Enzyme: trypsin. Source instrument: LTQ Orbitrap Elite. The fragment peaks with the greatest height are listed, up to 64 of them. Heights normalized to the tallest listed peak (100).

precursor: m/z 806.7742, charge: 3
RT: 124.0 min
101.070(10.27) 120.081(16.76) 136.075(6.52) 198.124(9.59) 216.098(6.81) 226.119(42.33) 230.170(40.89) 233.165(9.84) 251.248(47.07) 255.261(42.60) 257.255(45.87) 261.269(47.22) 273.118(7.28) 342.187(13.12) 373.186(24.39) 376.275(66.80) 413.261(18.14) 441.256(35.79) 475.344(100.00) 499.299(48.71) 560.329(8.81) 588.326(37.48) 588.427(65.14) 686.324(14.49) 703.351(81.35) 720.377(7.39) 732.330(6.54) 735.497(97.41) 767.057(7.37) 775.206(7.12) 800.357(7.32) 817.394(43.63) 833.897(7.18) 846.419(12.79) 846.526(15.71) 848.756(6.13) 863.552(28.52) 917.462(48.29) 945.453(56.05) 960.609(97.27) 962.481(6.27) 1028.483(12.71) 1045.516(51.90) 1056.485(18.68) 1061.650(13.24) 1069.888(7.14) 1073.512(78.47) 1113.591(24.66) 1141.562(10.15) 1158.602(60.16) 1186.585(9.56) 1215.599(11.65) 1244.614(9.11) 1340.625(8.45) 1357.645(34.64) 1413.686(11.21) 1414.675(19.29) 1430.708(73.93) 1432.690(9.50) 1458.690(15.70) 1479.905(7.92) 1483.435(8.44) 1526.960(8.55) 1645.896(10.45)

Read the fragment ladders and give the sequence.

A precursor at m/z 806.7742 with charge 3+ means a neutral mass of 2417.301 Da.

The y ions, taken from the C-terminus, build up from water plus a proton (19.018):
y1 376.275: +357.257 = K(+229.16)
y2 475.344: +99.069 = V
y3 588.427: +113.083 = L/I
y4 735.497: +147.070 = F
y5 863.552: +128.055 = Q
y6 960.609: +97.057 = P
y7 1061.650: +101.041 = T
Gap between the last y ion and the whole peptide (MH+): 1356.66 = an unassigned stretch

b ladder from the N-terminus, baseline proton = 1.007:
b(n) 342.187: +341.180 = an unassigned stretch
b(n) 441.256: +99.069 = V
b(n) 588.326: +147.070 = F
b(n) 703.351: +115.025 = D
b(n) 817.394: +114.043 = N
b(n) 945.453: +128.059 = Q
b(n) 1073.512: +128.059 = Q
b(n) 1186.585: +113.073 = L/I
b(n) 1357.645: +171.060 = tentatively G + N, order unknown
b(n) 1458.690: +101.045 = T

From these steps alone: [gap 341.180]VFDNQQL[gap 171.060]TPQFLVK(+229.16). L = Leu or Ile.

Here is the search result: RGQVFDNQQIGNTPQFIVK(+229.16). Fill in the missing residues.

RGQ accounts for the 341.180 gap (calc. 341.181).
GN accounts for the 171.060 gap (calc. 171.064).
Calculated mass 2417.302 Da; observed 2417.301 Da.

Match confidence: 99%
Assigned peaks: imm Q = 101.070, imm F = 120.081, PQ-CO internal = 198.124, NT internal = 216.098, PQ internal = 226.119, tag ion = 230.170, GNT internal = 273.118, b3 = 342.187, PQF internal = 373.186, y1 = 376.275, a4 = 413.261, b4 = 441.256, y2 = 475.344, a5 = 560.329, b5 = 588.326, y3 = 588.427, b6-NH3 = 686.324, b6 = 703.351, y4 = 735.497, b7-NH3 = 800.357, b7 = 817.394, b15-NH3++ = 833.897, y5-NH3 = 846.526, y5 = 863.552, a8 = 917.462, b8 = 945.453, y6 = 960.609, a9 = 1045.516, b9-NH3 = 1056.485, y7 = 1061.650, b9 = 1073.512, a10 = 1158.602, b10 = 1186.585, b12-NH3 = 1340.625, b12 = 1357.645, a13 = 1430.708, b13 = 1458.690